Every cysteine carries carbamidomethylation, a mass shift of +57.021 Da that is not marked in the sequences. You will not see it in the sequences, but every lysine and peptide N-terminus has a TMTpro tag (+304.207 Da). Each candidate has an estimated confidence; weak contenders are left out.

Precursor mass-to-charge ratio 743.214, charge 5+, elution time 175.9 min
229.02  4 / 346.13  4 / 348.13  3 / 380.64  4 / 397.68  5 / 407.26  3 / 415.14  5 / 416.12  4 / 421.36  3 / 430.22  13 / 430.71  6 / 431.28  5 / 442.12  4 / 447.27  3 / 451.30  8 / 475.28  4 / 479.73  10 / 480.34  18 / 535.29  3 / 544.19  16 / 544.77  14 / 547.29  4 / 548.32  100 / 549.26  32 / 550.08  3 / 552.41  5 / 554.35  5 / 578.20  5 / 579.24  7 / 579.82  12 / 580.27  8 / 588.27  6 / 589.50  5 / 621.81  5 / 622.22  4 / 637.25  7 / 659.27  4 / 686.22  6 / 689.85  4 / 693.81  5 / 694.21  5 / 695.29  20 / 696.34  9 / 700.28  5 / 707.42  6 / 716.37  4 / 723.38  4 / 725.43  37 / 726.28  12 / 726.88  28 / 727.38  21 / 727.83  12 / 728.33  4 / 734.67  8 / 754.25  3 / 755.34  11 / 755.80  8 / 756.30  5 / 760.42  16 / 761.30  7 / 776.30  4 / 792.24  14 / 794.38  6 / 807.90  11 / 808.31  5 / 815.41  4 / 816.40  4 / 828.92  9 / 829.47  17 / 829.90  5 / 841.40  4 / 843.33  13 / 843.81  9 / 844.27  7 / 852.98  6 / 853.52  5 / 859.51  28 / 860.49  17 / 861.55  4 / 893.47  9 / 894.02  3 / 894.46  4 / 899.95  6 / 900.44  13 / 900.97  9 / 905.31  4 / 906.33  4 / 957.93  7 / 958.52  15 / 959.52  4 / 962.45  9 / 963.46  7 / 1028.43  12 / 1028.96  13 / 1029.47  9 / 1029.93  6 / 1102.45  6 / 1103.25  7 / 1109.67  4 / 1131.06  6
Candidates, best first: {"GLIDGVVEADLVEALQEFGPISYVVVM[Oxidation]PK": "high"}
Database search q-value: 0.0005
Protein: Heterogeneous nuclear ribonucleoprotein L (HNRNPL, P14866)
Taxon: Homo sapiens
Order taken from the database: G1-L2, D4-G5, E8-A9, D10-A14, Q16-E17, P20-V24
Identified fragments:
451.30  y1 +K
548.32  y2 +P
695.29  y3 +M[Oxidation]
794.38  y4 +V
893.47  y5 +V
726.88  y10 2+
755.34  y11 2+ +G
828.92  y12 2+ +F
475.28  b2 +GL
588.27  b3 +I
760.42  b5 +DG
859.51  b6 +V
430.22  b6 2+
958.52  b7 +V
579.82  b9 2+ +EA
843.33  b14 2+
900.44  b15 2+ +L
1028.96  b17 2+ +QE
549.26  y2 isotope
696.34  y3 isotope
761.30  b5 isotope
860.49  b6 isotope
959.52  b7 isotope

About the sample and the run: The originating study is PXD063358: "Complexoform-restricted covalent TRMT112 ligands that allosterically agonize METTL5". The sample was taken from Homo sapiens. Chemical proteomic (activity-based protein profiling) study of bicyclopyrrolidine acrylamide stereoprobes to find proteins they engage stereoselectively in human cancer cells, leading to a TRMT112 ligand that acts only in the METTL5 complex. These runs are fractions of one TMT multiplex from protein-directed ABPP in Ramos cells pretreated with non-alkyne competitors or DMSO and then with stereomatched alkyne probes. Protease: trypsin. Fragmentation mode: CID. Fragment m/z values are accurate only to about 0.5.